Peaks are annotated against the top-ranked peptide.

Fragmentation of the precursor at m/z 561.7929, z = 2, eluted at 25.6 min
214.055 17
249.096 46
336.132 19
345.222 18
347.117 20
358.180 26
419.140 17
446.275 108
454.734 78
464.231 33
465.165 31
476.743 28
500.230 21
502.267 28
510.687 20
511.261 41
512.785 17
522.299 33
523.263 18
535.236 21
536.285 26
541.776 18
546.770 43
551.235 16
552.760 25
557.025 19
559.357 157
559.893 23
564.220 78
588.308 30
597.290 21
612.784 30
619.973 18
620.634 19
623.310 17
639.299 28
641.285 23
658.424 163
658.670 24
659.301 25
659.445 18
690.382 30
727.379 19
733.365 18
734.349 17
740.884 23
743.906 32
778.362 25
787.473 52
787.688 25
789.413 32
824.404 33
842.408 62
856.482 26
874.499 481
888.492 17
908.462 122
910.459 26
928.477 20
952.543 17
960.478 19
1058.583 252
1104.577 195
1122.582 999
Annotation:
y3+: 345.222
y4+: 446.275
y5+: 559.357
y6+: 658.424
y7+: 787.473
y8+: 874.499
y9++: 511.261
b4+: 465.165
b7+: 778.362
y8-H2O+: 856.482
y9-H2O++: 502.267
b6-H2O+: 659.301
prec+: 1122.582
Hits: {"TM[+15.9949]SEVITGIR": "firm, 99%"}
Elemental formula: C46H83N13O17S; Calculated monoisotopic mass: 1121.5751 Da; Precursor error: -3.4 ppm; Backbone bonds with an ion: 7 of 9; Measured neutral mass: 1121.571 Da; Order not fixed by the main ion series: G8-R10

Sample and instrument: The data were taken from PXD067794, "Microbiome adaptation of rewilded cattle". The biological material was derived from Bos taurus. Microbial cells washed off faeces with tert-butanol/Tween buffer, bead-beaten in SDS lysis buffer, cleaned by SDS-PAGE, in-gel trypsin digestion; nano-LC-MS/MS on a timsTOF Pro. Recorded for this sample: material: feces; setting: rewilded free-ranging herd, forest and coastal foraging; extract: microbial cell protein, in-gel tryptic digest. Protein digestion was performed with trypsin. The instrument was timsTOF Pro.